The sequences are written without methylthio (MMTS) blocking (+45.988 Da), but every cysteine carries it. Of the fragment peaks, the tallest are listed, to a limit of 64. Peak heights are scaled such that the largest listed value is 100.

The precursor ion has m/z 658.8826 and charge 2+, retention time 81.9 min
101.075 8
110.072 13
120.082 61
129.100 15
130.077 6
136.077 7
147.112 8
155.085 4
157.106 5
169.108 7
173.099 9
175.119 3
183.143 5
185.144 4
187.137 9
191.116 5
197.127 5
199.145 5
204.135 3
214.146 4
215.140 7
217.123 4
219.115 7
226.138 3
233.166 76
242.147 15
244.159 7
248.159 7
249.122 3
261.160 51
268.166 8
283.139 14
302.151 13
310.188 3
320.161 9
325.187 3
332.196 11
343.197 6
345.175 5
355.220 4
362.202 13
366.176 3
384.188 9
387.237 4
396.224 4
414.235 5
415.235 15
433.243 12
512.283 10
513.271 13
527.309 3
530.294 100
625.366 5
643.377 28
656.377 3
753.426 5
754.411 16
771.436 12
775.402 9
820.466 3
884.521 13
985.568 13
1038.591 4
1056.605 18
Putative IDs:
1. IFATLQLPANTK: very high, 99%
Elemental formula: C61H101N15O17 | Calculated mass: 1315.7500 Da | Precursor error: +0.5 ppm | Bonds covered: 10 of 11 | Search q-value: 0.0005 | Measured neutral mass: 1315.751 Da | Order not shown by the fragments: I1-F2
Marked peaks: 120.082 immonium F, 147.112 y1, 191.116 int FA-CO, 197.127 int TL-H2O, 215.140 int TL, 219.115 int FA, 233.166 a2, 248.159 y2, 261.160 b2, 283.139 int PAN, 302.151 int FAT-H2O, 320.161 int FAT, 325.187 int TLQ-H2O, 332.196 b3, 343.197 int TLQ, 345.175 y3-NH3, 362.202 y3, 384.188 int PANT, 396.224 int LPAN, 414.235 int ATLQ, 415.235 b4-H2O, 433.243 b4, 512.283 y5-H2O, 513.271 y5-NH3, 530.294 y5, 625.366 y6-H2O, 643.377 y6, 656.377 b6-H2O, 753.426 y7-H2O, 754.411 y7-NH3, 771.436 y7, 884.521 b8, 985.568 y9, 1038.591 y10-H2O, 1056.605 y10

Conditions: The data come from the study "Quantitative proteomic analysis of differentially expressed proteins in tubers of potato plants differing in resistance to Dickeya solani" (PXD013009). The sample originates from Solanum tuberosum. The sample: material: tuber tissue. For digestion, trypsin was used. The mass spectrometer used for acquisition was Q Exactive.